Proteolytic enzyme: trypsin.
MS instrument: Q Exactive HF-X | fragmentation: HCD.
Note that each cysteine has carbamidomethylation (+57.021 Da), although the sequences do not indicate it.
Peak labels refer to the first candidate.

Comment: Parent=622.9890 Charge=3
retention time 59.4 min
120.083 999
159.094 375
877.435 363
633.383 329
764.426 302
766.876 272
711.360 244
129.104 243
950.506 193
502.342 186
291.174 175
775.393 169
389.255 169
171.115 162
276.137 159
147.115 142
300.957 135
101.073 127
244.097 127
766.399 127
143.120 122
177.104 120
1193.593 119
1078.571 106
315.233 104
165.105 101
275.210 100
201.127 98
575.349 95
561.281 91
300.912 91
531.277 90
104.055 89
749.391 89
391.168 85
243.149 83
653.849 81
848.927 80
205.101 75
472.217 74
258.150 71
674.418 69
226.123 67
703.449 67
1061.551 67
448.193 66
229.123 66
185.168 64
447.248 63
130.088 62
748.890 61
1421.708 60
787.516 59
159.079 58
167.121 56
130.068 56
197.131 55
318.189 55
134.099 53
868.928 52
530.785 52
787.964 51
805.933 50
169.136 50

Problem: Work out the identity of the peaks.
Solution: 120.083 [immonium F] | 159.094 [immonium W] | 877.435 [y14(2+)] | 633.383 [y5] | 764.426 [y6] | 766.876 [y12-17(2+)] | 711.360 [y11(2+)] | 129.104 [y1-18] | 950.506 [y7] | 502.342 [y4] | 775.393 [y12(2+)] | 389.255 [y3] | 171.115 [b2] | 276.137 [internal FQ] | 147.115 [y1] | 101.073 [immonium Q] | 244.097 [internal QD] | 143.120 [a2] | 177.104 [internal GF-28] | 1193.593 [y9] | 1078.571 [y8] | 275.210 [y2] | 201.127 [internal DL-28] | 561.281 [b5] | 531.277 [y8-17(2+)] | 104.055 [immonium M] | 391.168 [internal FQD] | 243.149 [internal NK] | 653.849 [y10(2+)] | 848.927 [y13(2+)] | 205.101 [internal GF] | 1061.551 [y8-17] | 229.123 [internal DL] | 130.088 [y1-17] | 1421.708 [y11] | 318.189 [b3] | 868.928 [y14-17(2+)]

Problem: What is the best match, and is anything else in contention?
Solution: LGFQDLDQWMMLNKK
Chance of being right: 99%